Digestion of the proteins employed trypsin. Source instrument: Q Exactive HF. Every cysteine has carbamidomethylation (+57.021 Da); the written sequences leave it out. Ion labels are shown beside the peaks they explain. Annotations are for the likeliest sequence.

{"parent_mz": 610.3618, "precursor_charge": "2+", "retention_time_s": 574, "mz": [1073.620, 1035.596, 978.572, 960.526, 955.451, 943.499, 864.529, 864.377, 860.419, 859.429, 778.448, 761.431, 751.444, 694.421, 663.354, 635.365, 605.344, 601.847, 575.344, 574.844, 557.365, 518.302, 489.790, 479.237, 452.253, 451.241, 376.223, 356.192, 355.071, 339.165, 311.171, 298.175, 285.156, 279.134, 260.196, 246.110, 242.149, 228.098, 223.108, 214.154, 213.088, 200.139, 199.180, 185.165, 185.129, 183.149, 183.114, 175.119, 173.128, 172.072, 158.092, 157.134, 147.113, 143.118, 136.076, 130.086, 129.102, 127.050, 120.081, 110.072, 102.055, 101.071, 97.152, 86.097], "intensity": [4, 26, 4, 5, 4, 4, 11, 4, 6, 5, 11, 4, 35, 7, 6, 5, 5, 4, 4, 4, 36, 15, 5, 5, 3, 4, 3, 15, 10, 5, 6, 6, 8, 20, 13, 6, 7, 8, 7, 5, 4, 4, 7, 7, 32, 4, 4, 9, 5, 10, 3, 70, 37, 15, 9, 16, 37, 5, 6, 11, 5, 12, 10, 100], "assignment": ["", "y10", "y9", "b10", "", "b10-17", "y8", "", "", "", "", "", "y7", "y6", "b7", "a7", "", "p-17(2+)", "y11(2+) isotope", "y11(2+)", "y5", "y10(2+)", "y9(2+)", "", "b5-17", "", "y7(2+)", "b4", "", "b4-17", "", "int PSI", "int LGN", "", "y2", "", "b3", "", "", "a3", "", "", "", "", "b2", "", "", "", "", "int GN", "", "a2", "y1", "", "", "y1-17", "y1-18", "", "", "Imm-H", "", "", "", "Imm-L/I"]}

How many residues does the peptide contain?
The peptide is 12 residues long.

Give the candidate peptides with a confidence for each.
ALGNIGHPSILK
Estimated probability: 0.99

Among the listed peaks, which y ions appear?
y1, y2, y5, y6, y7, y8, y9, y10 and y11.

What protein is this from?
Vitellogenin B (A0A4Y5R7W2, Locusta migratoria), residues 175 to 186; it is shared, with other genes numbering 1.

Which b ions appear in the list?
b2, b3, b4, b7 and b10.

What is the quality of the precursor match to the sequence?
Calculated m/z 610.3615 implies an error of +0.5 ppm.